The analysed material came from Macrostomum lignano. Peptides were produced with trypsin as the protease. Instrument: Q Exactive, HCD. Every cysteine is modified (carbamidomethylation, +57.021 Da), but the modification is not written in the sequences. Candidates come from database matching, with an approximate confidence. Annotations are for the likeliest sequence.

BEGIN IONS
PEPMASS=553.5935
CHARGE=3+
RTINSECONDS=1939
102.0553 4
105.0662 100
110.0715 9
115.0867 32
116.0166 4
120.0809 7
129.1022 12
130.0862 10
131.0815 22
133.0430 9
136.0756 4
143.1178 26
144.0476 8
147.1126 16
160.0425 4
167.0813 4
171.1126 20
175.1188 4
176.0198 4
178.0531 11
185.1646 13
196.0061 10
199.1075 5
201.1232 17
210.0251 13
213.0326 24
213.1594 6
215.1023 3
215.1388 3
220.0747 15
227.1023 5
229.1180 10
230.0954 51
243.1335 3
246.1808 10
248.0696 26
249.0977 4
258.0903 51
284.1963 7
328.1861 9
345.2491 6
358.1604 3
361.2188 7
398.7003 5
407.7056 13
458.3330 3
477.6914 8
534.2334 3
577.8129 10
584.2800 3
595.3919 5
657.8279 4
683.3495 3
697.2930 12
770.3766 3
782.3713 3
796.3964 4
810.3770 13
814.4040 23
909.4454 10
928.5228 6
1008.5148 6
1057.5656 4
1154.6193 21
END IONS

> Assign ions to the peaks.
{"147.1126": "y1", "246.1808": "y2", "345.2491": "y3", "458.3330": "y4", "595.3919": "y5", "928.5228": "y8", "1057.5656": "y9", "1154.6193": "y10", "577.8129": "y10(2+)", "657.8279": "y11(2+)", "248.0696": "b2", "129.1022": "y1-H2O", "130.0862": "y1-NH3", "220.0747": "a2", "102.0553": "Imm-E", "110.0715": "Imm-H", "120.0809": "Imm-F", "133.0430": "Imm-C(cam)"}

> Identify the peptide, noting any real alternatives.
- SCPCPEGFEHIVVK (0.99)

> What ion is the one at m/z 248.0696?
m/z: 248.0696 | Ion: b2 | Description: the first 2 residues (SC), charge 1+

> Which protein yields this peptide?
VWFA domain-containing protein (A0A1I8H6R5), residues 276 to 289 (other genes whose proteins hold it: 10).

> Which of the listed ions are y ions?
y1, y2, y3, y4, y5, y8, y9, y10 and y11.